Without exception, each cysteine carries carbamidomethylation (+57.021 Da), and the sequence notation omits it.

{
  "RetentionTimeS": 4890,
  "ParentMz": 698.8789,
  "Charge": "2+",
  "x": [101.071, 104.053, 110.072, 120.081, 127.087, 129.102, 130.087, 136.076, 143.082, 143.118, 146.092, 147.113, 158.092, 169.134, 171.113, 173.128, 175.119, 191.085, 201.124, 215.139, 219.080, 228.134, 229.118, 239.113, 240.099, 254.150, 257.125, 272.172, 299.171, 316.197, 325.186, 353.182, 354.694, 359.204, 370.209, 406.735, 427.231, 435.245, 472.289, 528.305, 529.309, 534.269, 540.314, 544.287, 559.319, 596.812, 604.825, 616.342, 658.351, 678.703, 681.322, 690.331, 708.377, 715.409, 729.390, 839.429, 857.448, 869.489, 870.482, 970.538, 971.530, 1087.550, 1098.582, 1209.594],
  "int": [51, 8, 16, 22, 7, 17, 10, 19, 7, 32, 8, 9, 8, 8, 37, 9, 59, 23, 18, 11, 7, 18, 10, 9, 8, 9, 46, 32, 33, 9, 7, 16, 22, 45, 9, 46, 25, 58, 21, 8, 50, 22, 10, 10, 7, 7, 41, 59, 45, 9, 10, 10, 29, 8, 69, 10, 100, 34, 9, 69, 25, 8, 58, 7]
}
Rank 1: AVQQLQAEGLSPR - 0.99
Modifications: none | Calculated mass: 1395.7470 Da | Matched intensity: 58% | Cleavages seen: 11 of 12 | Residues the ladder does not order: A1-V2
Fragment assignments:
* 857.448 = y8
* 729.390 = y7
* 970.538 = y9
* 175.119 = y1
* 1098.582 = y10
* 101.071 = imm Q
* 529.309 = y5
* 257.125 = int QQ
* 359.204 = y3
* 658.351 = y6
* 604.825 = y11-H2O²⁺
* 171.113 = b2
* 299.171 = b3
* 272.172 = y2
* 143.118 = a2
* 427.231 = b4
* 472.289 = y4
* 228.134 = int VQ
* 201.124 = int LS
* 540.314 = b5
* 370.209 = int QQL
* 173.128 = int LS-CO
* 158.092 = y1-NH3

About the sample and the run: The sample was sourced from Homo sapiens. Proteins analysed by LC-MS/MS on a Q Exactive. Experimental condition: method: Q Exactive, LC-MS/MS. The technique used to fragment the peptides was HCD.